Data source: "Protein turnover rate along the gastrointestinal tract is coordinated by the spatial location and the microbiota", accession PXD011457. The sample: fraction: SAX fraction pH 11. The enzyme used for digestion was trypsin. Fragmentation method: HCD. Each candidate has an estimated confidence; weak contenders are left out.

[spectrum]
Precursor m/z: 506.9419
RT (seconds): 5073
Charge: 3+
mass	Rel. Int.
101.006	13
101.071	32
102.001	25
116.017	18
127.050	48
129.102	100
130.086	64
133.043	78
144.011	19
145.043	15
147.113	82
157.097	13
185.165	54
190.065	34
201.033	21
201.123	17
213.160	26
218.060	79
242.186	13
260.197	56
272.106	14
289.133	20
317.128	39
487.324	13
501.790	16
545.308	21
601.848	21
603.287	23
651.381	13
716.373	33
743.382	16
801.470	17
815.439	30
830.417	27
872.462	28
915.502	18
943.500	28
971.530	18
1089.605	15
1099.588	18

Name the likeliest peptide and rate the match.
C(+57.02)GVISPRFDVQLK [0.99]

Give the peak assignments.
y1-H2O = 129.102, y1 = 147.113, b2 = 218.060, a1 = 133.043, y1-NH3 = 130.086, y2 = 260.197, VI-CO internal = 185.165, b3 = 317.128, a2 = 190.065, Imm-Q = 101.071, VI internal = 213.160, y9++ = 545.308, y10++ = 601.848, a3 = 289.133, IS internal = 201.123, y8++ = 501.790, PRFDVQ internal = 743.382, y9 = 1089.605, y11++ = 651.381, y2-H2O = 242.186, y4 = 487.324, GV internal = 157.097

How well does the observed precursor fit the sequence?
The calculated m/z is 506.9414, so the error is +0.9 ppm.

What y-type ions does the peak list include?
y1, y2, y4, y8, y9, y10 and y11.

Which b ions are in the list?
b2 and b3.

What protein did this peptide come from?
Small ribosomal subunit protein uS8 (Rps15a, P62245), residues 72 to 84.